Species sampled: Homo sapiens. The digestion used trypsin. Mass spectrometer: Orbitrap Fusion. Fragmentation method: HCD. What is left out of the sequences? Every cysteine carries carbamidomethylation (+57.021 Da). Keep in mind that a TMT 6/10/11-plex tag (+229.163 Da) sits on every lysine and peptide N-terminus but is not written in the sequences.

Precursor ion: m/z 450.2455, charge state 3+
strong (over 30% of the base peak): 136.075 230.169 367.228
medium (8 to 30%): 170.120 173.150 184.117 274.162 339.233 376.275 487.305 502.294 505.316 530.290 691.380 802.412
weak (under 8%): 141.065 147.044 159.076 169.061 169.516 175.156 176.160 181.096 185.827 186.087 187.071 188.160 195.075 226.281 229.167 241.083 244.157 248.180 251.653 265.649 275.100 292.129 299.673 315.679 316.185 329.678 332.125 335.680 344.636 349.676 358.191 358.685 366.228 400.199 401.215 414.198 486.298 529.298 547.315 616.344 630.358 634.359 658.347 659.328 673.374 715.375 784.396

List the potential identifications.
HYQGEEK
ID confidence: high, 99%
Could also be: none

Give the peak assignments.
136.075 [imm(Y)], 159.076 [int GE-CO], 169.061 [int GE-H2O], 184.117 [b1^2], 186.087 [int QG], 187.071 [int GE], 230.169 [whole tag], 244.157 [y2-H2O^2], 265.649 [b2^2], 292.129 [int YQ], 329.678 [b3^2], 339.233 [a1], 349.676 [b4-NH3^2], 358.191 [b4^2], 367.228 [b1], 376.275 [y1], 401.215 [y5-H2O^2], 414.198 [b5-NH3^2], 487.305 [y2-H2O], 502.294 [a2], 505.316 [y2], 530.290 [b2], 616.344 [y3-H2O], 630.358 [a3], 634.359 [y3], 658.347 [b3], 673.374 [y4-H2O], 691.380 [y4], 715.375 [b4], 802.412 [y5-NH3]

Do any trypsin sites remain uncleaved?
The peptide contains none.